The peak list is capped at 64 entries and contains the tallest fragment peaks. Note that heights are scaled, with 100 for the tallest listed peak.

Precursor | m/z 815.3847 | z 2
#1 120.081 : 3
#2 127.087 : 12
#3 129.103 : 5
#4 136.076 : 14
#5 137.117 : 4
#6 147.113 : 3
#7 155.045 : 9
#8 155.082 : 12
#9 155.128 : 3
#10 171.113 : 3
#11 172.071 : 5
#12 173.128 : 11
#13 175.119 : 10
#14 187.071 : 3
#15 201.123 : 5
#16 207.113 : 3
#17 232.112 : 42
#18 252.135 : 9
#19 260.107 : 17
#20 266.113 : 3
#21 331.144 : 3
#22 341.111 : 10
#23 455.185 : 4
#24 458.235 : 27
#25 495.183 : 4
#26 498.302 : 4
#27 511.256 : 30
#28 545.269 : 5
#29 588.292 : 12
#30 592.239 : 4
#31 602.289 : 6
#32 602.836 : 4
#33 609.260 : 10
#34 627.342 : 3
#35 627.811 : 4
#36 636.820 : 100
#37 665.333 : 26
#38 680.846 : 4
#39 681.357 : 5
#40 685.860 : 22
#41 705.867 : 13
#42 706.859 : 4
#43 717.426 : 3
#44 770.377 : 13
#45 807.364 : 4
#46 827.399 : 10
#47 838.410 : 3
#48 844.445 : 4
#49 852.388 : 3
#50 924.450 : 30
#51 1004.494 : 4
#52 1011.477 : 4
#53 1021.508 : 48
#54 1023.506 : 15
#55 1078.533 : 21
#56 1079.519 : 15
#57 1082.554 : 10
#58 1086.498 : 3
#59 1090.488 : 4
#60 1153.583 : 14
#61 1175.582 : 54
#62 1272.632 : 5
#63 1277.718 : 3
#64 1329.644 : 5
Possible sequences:
- GNEGPPGPPGPAGSPGER (99%)
Modifications: none
Theoretical neutral mass: 1628.7543 Da
Bond coverage: 13 of 17
Species: Homo sapiens
Marked peaks: y14^2 = 636.820 | y13 = 1175.582 | y11 = 1021.508 | y11^2 = 511.256 | y10 = 924.450 | y4 = 458.235 | y15^2 = 665.333 | y12 = 1078.533 | y8 = 770.377 | int(GP) = 155.082 | int(GP-28) = 127.087 | y13^2 = 588.292 | y1 = 175.119 | b4-17 = 341.111 | y9 = 827.399 | b7 = 609.260 | int(GPP) = 252.135 | b2-17 = 155.045 | y6 = 602.289 | y14 = 1272.632 | y15 = 1329.644 | y5 = 545.269 | b2 = 172.071 | b7-17 = 592.239 | y11-17 = 1004.494 | y14-18^2 = 627.811 | b5 = 455.185 | int(EG) = 187.071

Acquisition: The material is from Homo sapiens. Sample conditions: material: cultured cells; method: SILAC triplex (light, medium, heavy), Q Exactive HCD DDA; mixed cell types: embryonic stem cells, embryonic stem cell-derived MSC, bone marrow-derived MSC; extract: nuclear protein fraction; fraction: 2. Protease used: trypsin. Fragmentation | HCD.